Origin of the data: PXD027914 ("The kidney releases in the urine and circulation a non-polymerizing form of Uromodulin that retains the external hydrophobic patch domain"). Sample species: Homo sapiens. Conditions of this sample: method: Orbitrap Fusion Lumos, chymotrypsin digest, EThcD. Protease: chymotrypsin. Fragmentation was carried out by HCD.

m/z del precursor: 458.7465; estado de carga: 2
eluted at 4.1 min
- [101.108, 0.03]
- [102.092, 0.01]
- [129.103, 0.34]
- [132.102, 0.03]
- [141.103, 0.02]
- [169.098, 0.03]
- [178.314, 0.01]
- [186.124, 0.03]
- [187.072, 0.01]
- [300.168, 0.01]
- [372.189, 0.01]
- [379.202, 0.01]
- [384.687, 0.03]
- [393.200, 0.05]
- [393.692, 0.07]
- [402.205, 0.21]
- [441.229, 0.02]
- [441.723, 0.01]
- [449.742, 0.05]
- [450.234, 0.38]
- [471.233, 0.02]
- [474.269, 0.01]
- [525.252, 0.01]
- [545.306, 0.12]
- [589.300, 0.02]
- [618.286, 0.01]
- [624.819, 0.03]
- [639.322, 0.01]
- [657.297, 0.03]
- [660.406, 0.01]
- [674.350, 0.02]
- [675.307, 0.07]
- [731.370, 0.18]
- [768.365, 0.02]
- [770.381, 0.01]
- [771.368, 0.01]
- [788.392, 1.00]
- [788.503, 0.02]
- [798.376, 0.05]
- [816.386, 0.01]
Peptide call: KGGEARGEL 99%
Mods: none
Formula: C37H65N13O14
Calculated mass: 915.4774 Da
Error: +1.1 ppm
Taxon: Homo sapiens
Neutral mass: 915.478 Da
Residues the ladder does not order: G7-E8
Ion assignments: y1 (132.102) | y4 (474.269) | y5 (545.306) | y6 (674.350) | y7 (731.370) | y8 (788.392) | b2 (186.124) | b4 (372.189) | b6^2 (300.168) | b8^2 (393.200) | y8-H2O (770.381) | y8-NH3 (771.368) | b2-NH3 (169.098) | b7-NH3 (639.322) | b8-NH3 (768.365) | b8-NH3^2 (384.687) | a1 (101.108) | precursor-H2O^2 (449.742) | precursor-NH3^2 (450.234) | internal GE (187.072)